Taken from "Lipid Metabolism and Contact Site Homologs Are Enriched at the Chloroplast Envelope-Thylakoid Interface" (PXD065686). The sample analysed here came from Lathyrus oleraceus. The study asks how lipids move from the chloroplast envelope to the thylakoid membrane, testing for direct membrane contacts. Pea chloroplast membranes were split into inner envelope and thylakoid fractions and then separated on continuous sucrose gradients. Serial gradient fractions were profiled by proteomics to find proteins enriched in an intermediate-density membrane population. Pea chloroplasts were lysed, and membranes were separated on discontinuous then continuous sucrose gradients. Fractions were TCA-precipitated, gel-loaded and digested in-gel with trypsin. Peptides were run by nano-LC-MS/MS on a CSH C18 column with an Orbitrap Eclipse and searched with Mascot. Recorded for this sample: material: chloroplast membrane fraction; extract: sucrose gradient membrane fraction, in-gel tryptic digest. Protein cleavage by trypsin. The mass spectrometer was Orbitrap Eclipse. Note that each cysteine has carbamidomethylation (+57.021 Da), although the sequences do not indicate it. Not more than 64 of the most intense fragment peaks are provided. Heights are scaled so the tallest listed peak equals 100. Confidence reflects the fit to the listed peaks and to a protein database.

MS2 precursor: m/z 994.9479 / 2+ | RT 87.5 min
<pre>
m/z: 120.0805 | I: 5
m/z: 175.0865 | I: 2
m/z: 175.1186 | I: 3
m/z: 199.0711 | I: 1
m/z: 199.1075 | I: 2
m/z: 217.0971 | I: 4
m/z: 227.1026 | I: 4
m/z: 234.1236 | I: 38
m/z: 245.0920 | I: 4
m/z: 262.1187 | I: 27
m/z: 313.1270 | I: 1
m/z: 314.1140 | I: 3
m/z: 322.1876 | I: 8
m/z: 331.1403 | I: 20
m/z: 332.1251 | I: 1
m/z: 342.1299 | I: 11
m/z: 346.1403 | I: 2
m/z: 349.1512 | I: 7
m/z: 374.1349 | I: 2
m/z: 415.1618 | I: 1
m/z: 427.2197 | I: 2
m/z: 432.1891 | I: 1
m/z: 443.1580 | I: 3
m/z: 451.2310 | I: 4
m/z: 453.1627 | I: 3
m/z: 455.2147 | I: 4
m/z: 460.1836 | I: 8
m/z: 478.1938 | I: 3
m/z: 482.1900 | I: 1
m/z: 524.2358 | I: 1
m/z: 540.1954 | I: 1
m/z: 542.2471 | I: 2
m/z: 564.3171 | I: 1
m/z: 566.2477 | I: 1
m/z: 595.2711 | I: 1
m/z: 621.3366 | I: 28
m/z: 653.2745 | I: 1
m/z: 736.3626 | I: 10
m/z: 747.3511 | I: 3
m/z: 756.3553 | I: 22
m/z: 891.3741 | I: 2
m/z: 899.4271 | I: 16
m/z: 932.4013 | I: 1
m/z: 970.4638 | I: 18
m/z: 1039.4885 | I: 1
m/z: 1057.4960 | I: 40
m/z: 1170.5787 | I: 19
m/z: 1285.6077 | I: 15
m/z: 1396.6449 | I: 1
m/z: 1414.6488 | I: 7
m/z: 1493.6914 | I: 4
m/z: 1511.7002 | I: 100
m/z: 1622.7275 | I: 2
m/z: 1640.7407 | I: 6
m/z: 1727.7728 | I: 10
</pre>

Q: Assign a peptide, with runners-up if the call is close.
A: {"NFSEPEDLSAYDGLEFR": 0.99}

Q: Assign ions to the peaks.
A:
  120.0805 imm. F
  175.1186 y(1)
  199.1075 EP-28 internal
  227.1026 EP internal
  234.1236 a(2)
  245.0920 b(2)-17
  262.1187 b(2)
  322.1876 y(2)
  331.1403 b(3)-18
  332.1251 b(3)-17
  342.1299 PED internal
  349.1512 b(3)
  451.2310 y(3)
  455.2147 PEDL internal
  460.1836 b(4)-18
  478.1938 b(4)
  542.2471 PEDLS internal
  564.3171 y(4)
  621.3366 y(5)
  736.3626 y(6)
  747.3511 y(13)-18^2+
  756.3553 y(13)^2+
  899.4271 y(7)
  932.4013 b(8)
  970.4638 y(8)
  1039.4885 y(9)-18
  1057.4960 y(9)
  1170.5787 y(10)
  1285.6077 y(11)
  1396.6449 y(12)-18
  1414.6488 y(12)
  1493.6914 y(13)-18
  1511.7002 y(13)
  1622.7275 y(14)-18
  1640.7407 y(14)
  1727.7728 y(15)

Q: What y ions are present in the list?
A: y1, y2, y3, y4, y5, y6, y7, y8, y9, y10, y11, y12, y13, y14 and y15.

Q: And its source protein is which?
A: UOS1 (Q8S4X1, Pisum sativum), residues 343 to 359; it is shared, with other genes numbering 1.

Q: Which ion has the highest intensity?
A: The peak at m/z 1511.7002 is y(13): the last 13 residues (PEDLSAYDGLEFR), charge 1+.

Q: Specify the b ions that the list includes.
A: b2, b3, b4 and b8.